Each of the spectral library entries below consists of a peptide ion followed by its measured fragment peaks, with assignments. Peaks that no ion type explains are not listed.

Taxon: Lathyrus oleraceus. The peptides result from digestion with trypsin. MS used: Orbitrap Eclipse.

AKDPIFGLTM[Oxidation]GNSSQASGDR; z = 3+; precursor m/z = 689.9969
120.081 / 16% (imm(F))
175.119 / 48% (y1)
200.139 / 20% (b2)
315.167 / 34% (b3)
326.171 / 14% (DPI internal)
347.168 / 13% (y3)
434.201 / 50% (y4)
505.238 / 75% (y5)
525.304 / 27% (b5)
574.294 / 22% (b11^2)
613.759 / 19% (y12^2)
633.297 / 48% (y6)
672.371 / 28% (b6)
720.329 / 76% (y7)
729.393 / 17% (b7)
772.346 / 16% (y15^2)
807.360 / 81% (y8)
842.479 / 32% (b8)
921.404 / 24% (y9)
961.399 / 26% (y10-NH3)
978.426 / 100% (y10)
1061.467 / 14% (y11-CH4SO)
1125.459 / 24% (y11)
1226.508 / 13% (y12)
Confidence in the match: 0.99

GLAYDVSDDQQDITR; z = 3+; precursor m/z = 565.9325
136.075 / 88% (imm(Y))
143.117 / 100% (a2)
171.112 / 32% (b2)
175.118 / 49% (y1)
187.107 / 30% (VS internal)
197.128 / 45% (IT-H2O internal)
201.123 / 22% (DI-CO internal)
203.066 / 22% (SD internal)
207.112 / 55% (AY-CO internal)
215.139 / 67% (IT internal)
229.118 / 18% (DI internal)
231.061 / 33% (DD internal)
235.108 / 18% (AY internal)
242.150 / 31% (b3)
276.167 / 44% (y2)
279.098 / 24% (YD internal)
350.135 / 43% (AYD internal)
389.250 / 48% (y3)
504.278 / 94% (y4)
615.307 / 23% (y5-NH3)
619.305 / 23% (b6)
632.337 / 87% (y5)
743.369 / 36% (y6-NH3)
760.398 / 26% (y6)
875.421 / 29% (y7)
990.451 / 29% (y8)
1077.482 / 69% (y9)
1291.580 / 17% (y11)
Confidence in the match: 0.99

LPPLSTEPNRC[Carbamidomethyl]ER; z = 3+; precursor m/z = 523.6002
175.119 / 4% (y1)
183.149 / 15% (a2)
211.144 / 6% (b2)
298.177 / 1% (PLS internal)
407.684 / 1% (y6-NH3^2)
416.199 / 7% (y6^2)
453.555 / 7% (y11^3)
485.906 / 21% (y12^3)
528.268 / 1% (PLSTE internal)
531.244 / 2% (y8^2)
574.760 / 14% (y9^2)
625.318 / 1% (PPLSTE internal)
631.302 / 13% (y10^2)
670.823 / 3% (y11-H2O^2)
671.317 / 6% (y11-NH3^2)
679.828 / 100% (y11^2)
728.355 / 6% (y12^2)
814.362 / 4% (y6-NH3)
831.390 / 1% (y6)
1131.481 / 3% (y9-NH3)
Confidence in the match: 0.99

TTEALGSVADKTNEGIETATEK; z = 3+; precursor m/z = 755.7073
129.101 / 16% (y1-H2O)
130.085 / 22% (y1-NH3)
147.112 / 8% (y1)
173.092 / 5% (TA internal)
175.107 / 22% (a2)
185.091 / 24% (b2-H2O)
201.086 / 6% (EA internal)
203.102 / 24% (b2)
231.097 / 9% (TE internal)
244.128 / 6% (DK internal)
258.144 / 8% (y2-H2O)
276.155 / 7% (y2)
302.134 / 9% (TEA internal)
314.134 / 27% (b3-H2O)
332.145 / 13% (b3)
377.203 / 14% (y3)
385.171 / 18% (b4-H2O)
403.183 / 26% (b4)
448.241 / 10% (y4)
488.272 / 6% (a5)
498.254 / 8% (b5-H2O)
516.269 / 5% (b5)
549.287 / 17% (y5)
660.318 / 6% (b7)
660.834 / 8% (y12^2)
661.336 / 8% (y12^2 M+1)
678.332 / 21% (y6)
718.350 / 8% (y13^2)
745.361 / 6% (y14-NH3^2)
753.868 / 20% (y14^2)
791.412 / 6% (y7)
803.403 / 11% (y15^2)
846.918 / 19% (y16^2)
848.436 / 27% (y8)
866.425 / 13% (y17-H2O^2)
866.921 / 16% (y17-NH3^2)
875.428 / 100% (y17^2)
922.969 / 7% (y18-H2O^2)
931.971 / 30% (y18^2)
932.472 / 39% (y18^2 M+1)
967.488 / 31% (y19^2)
977.478 / 12% (y9)
1023.006 / 6% (y20-H2O^2)
1023.501 / 14% (y20-NH3^2)
1032.010 / 36% (y20^2)
1091.518 / 16% (y10)
1192.568 / 24% (y11)
1320.666 / 8% (y12)
1435.687 / 10% (y13)
1506.728 / 8% (y14)
Confidence in the match: 0.99